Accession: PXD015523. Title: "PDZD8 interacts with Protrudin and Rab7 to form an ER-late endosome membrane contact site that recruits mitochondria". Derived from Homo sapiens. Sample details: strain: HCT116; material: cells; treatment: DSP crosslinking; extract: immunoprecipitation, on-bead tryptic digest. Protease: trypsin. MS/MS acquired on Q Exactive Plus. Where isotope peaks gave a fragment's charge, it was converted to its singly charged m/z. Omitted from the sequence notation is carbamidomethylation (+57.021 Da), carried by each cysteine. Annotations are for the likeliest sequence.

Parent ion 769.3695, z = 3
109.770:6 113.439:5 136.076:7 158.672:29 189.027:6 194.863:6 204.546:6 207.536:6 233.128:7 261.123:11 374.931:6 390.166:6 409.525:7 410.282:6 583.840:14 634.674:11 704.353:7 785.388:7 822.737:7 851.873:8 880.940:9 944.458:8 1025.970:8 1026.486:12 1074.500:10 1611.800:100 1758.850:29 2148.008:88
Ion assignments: y13+ at 1611.800, y17+ at 2148.008, y14+ at 1758.850, int. PY at 261.123, y17++ at 1074.500, y16++ at 1025.970, y15++ at 944.458, immonium Y at 136.076, int. PY-CO at 233.128, int. PYE at 390.166
Candidate: SAPYEFPEESPIEQLEERR
Assignment confidence: highly likely, 90%
Modified residues: none; Elemental formula: C101H152N26O36; Precursor mass error: +0.2 ppm; Matched intensity: 63%; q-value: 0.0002; Residues whose order the peaks leave open: S1-A2, P7-R19